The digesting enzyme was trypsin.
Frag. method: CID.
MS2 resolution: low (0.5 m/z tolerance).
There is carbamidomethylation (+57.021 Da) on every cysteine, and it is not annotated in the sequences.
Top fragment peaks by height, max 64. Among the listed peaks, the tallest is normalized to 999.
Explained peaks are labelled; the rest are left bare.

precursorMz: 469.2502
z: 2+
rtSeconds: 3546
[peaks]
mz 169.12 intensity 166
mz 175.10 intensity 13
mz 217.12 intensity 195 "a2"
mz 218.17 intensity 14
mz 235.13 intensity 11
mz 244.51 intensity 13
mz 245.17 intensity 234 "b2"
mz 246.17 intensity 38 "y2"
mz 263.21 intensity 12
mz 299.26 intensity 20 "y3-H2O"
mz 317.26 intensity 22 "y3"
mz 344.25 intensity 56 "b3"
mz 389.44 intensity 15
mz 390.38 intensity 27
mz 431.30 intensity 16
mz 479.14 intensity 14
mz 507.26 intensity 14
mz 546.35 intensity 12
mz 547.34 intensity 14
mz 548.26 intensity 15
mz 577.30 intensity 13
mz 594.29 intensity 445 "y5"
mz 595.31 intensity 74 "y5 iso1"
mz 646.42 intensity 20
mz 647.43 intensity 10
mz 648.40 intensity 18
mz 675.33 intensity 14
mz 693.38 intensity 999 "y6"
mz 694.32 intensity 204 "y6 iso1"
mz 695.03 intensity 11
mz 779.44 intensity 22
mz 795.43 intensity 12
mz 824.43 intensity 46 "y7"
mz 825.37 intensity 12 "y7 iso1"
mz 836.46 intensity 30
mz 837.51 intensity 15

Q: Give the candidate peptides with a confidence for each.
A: LMVYNAAR
Confidence: 99%

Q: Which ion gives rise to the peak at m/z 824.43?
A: At m/z 824.43 the ion is y7, which denotes the last 7 residues (MVYNAAR), charge 1+.

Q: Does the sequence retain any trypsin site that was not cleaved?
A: No.